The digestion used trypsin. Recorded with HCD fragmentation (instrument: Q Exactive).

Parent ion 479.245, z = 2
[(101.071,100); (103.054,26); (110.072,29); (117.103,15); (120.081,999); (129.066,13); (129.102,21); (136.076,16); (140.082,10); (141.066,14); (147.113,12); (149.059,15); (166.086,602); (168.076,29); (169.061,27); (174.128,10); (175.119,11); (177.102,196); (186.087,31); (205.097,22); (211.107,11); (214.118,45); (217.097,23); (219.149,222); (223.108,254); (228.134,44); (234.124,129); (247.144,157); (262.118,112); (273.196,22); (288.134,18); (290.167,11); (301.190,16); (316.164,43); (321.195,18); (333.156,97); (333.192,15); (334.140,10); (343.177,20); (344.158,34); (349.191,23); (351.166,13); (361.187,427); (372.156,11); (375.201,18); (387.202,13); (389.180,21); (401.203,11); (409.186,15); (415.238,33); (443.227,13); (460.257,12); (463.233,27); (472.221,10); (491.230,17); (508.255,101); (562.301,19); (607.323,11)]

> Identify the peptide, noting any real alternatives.
FVNFVQGF
Certainty: 99%

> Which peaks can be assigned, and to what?
120.081 [Imm-F], 166.086 [y1], 361.187 [b3], 223.108 [y2], 219.149 [a2], 247.144 [b2], 234.124 [internal NF-CO], 262.118 [internal NF], 508.255 [b4], 101.071 [Imm-Q], 333.156 [y3-H2O], 214.118 [internal VN], 228.134 [internal VQ], 344.158 [b3-NH3], 186.087 [internal QG], 205.097 [y2-H2O], 343.177 [b3-H2O], 375.201 [internal FVQ], 491.230 [b4-NH3], 333.192 [a3], 351.166 [y3], 460.257 [internal VNFV], 607.323 [b5], 334.140 [y3-NH3]